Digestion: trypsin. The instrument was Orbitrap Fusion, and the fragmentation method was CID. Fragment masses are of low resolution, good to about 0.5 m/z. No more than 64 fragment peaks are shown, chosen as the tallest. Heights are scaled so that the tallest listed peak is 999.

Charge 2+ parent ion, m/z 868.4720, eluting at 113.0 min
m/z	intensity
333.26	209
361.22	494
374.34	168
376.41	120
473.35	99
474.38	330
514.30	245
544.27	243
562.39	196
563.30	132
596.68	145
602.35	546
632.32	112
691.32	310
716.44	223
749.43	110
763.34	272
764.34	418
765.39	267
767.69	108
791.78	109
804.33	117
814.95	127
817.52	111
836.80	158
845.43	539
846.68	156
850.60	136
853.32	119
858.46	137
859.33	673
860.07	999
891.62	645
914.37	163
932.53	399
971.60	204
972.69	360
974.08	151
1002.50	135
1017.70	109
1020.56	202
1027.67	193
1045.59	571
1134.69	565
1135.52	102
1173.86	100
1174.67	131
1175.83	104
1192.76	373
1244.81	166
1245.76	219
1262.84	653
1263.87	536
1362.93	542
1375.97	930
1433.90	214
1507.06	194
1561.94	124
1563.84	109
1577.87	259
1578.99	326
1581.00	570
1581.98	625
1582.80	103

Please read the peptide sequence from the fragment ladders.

Charge 2+ and m/z 868.4720 put the neutral mass of the precursor at 1734.929 Da.

Stepping through the y ions from the C-terminus, beginning from water plus a proton (19.018):
y ion 374.34: +355.32 = an unassigned stretch
y ion 473.35: +99.01 = V
y ion 544.27: +70.92 = A
y ion 691.32: +147.05 = F
y ion 804.33: +113.01 = L/I
y ion 891.62: +87.29 = S
y ion 1020.56: +128.94 = E
y ion 1134.69: +114.13 = N
y ion 1262.84: +128.15 = Q
y ion 1375.97: +113.13 = L/I
Taking the last y ion from MH+ leaves 359.97 = M with the terminal +229.16

The b ladder begins at 1.007 (a proton) and is read from the N-terminus:
b1 361.22: +360.21 = M with the terminal +229.16
b2 474.38: +113.16 = L/I
b3 602.35: +127.97 = Q
b4 716.44: +114.09 = N
b5 845.43: +128.99 = E
b6 932.53: +87.10 = S
b7 1045.59: +113.06 = L/I
b8 1192.76: +147.17 = F
b10 1362.93: +170.17 = possibly A + V, or G + L/I
b11 1433.90: +70.97 = A
b12 1561.94: +128.04 = Q
From the last b ion to the whole peptide (MH+, less water): 155.99 = R

The match is the peptide (tmt)-MLQNESIFAVAQR. Its calculated mass is 1734.929 Da. Caveat: nothing in these steps tells L from I.

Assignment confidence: confident, 99%
Peak annotations: a1 = 333.26; b1 = 361.22; y3 = 374.34; y4 = 473.35; b2 = 474.38; y5 = 544.27; b3 = 602.35; y6 = 691.32; b4 = 716.44; y7 = 804.33; a5 = 817.52; b5 = 845.43; precursor-H2O^2 = 859.33; y8 = 891.62; b6 = 932.53; y9 = 1020.56; b7-H2O = 1027.67; b7 = 1045.59; y10 = 1134.69; y10 13C = 1135.52; b8-H2O = 1174.67; b8-H2O 13C = 1175.83; b8 = 1192.76; y11-H2O = 1244.81; b9-H2O or y11-NH3 = 1245.76; y11 = 1262.84; y11 13C = 1263.87; b10 = 1362.93; y12 = 1375.97; b11 = 1433.90; b12 = 1561.94